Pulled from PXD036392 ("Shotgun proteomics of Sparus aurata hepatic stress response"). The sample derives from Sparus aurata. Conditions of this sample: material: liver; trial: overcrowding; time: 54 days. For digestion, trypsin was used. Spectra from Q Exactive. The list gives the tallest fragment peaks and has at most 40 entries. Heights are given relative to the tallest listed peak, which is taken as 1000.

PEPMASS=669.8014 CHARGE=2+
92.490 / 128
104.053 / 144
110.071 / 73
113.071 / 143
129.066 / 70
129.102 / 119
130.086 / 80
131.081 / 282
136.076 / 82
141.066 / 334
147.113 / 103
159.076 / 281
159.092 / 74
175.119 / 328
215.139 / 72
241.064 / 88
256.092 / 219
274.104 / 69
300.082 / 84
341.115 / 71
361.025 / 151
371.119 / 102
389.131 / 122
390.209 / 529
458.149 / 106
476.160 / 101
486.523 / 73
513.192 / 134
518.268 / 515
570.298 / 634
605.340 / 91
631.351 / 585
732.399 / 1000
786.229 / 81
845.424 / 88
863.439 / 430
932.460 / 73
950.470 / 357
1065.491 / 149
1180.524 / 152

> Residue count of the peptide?
It contains 12 residues.

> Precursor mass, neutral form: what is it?
Subtract 1.00728 from the m/z and multiply the result by 2: 1337.588 Da.

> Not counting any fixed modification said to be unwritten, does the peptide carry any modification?
No, nothing to report.

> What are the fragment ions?
  175.119 y1
  390.209 y3
  518.268 y4
  631.351 y5
  732.399 y6
  863.439 y7
  950.470 y8
  1065.491 y9
  1180.524 y10
  159.076 b2
  274.104 b3
  389.131 b4
  476.160 b5
  845.424 y7-H2O
  932.460 y8-H2O
  141.066 b2-H2O
  256.092 b3-H2O
  371.119 b4-H2O
  458.149 b5-H2O
  131.081 a2
  215.139 TL internal
  104.053 imm M

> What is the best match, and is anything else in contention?
GTDDSMTLQSQR 99%

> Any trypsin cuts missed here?
There are none.